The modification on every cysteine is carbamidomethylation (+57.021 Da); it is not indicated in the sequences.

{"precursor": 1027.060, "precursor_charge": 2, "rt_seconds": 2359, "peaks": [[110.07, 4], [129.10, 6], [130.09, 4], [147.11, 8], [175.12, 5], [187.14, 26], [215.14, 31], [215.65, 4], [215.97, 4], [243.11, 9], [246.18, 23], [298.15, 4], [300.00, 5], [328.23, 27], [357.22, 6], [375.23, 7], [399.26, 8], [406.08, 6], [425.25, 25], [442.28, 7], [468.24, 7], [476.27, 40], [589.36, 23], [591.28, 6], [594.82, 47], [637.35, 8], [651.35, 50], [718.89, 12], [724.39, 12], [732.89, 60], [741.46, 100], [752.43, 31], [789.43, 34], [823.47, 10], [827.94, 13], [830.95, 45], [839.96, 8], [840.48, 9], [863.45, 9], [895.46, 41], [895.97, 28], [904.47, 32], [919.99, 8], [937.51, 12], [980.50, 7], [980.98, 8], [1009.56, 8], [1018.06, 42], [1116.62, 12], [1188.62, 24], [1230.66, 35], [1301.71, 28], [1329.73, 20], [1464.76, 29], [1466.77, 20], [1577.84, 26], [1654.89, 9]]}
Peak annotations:
110.07 → imm H
129.10 → y1-H2O
130.09 → y1-NH3
147.11 → y1
187.14 → a2
215.14 → b2
246.18 → y2
328.23 → b3
357.22 → y3-H2O
375.23 → y3
399.26 → b4
476.27 → y4
589.36 → y5
594.82 → b11++
651.35 → b12++
724.39 → b7
732.89 → b13++
752.43 → y6
789.43 → b14++
823.47 → b8
827.94 → y14++
830.95 → b15-H2O++
839.96 → b15++
863.45 → y15++
895.46 → b16-H2O++
895.97 → b16-NH3++
904.47 → b16++
919.99 → y16++
937.51 → b9
1018.06 → parent-H2O++
1116.62 → y9
1188.62 → b11
1230.66 → y10
1301.71 → b12
1329.73 → y11
1464.76 → b13
1466.77 → y12
1577.84 → b14
1654.89 → y14
Putative IDs:
1. TLLASTHVNHNIYITEVK: 0.99
Mods: none | Elemental formula: C92H149N25O28 | Monoisotopic mass: 2052.1004 Da | Explained intensity: 79% | Protein: Activating molecule in BECN1-regulated autophagy protein 1 (AMBRA1, Q9C0C7) | Protein positions: 66-83 | Order not fixed by the main ion series: T1-L2, S5-T6, H10-N11

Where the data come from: Source species: Homo sapiens. The peptides result from digestion with trypsin. The fragmentation method was HCD.